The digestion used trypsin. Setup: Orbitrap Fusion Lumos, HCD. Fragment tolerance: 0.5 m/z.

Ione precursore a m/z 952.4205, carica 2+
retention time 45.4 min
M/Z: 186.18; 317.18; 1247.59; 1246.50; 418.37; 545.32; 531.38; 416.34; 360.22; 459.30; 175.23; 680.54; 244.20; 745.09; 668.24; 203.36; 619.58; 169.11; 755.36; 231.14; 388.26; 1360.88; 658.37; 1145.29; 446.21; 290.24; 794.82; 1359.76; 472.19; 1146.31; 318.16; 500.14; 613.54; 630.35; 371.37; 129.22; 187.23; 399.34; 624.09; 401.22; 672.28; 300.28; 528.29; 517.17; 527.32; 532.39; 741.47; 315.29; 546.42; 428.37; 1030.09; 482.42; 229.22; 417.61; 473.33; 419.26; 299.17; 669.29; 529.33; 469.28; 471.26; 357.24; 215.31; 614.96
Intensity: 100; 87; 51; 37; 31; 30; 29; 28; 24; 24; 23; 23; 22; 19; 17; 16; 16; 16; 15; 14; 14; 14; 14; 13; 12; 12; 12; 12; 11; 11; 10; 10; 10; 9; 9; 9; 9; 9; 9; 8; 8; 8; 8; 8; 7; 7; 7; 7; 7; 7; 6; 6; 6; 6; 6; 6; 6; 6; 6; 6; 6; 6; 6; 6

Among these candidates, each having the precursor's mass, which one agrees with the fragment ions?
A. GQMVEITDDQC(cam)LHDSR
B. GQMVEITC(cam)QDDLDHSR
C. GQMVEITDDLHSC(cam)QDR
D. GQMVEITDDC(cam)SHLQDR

Best fit: D
Count the b and y ions that match: 14 for A, 14 for B, 16 for C and 19 for D.

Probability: 0.99
Fragment ions: [(175.23, "y1"), (290.24, "y2"), (418.37, "y3"), (531.38, "y4"), (668.24, "y5"), (755.36, "y6"), (1145.29, "y9"), (1246.50, "y10"), (624.09, "y10(2+)"), (1359.76, "y11"), (680.54, "y11(2+)"), (745.09, "y12(2+)"), (794.82, "y13(2+)"), (186.18, "b2"), (317.18, "b3"), (416.34, "b4"), (545.32, "b5"), (658.37, "b6"), (401.22, "y3-NH3"), (614.96, "y10-H2O(2+)"), (169.11, "b2-NH3"), (299.17, "b3-H2O"), (300.28, "b3-NH3"), (399.34, "b4-NH3"), (527.32, "b5-H2O"), (528.29, "b5-NH3"), (741.47, "b7-H2O"), (388.26, "a4"), (517.17, "a5"), (630.35, "a6"), (419.26, "y3 M+1"), (532.39, "y4 M+1"), (546.42, "b5 M+1"), (669.29, "y5 M+1"), (1146.31, "y9 M+1")]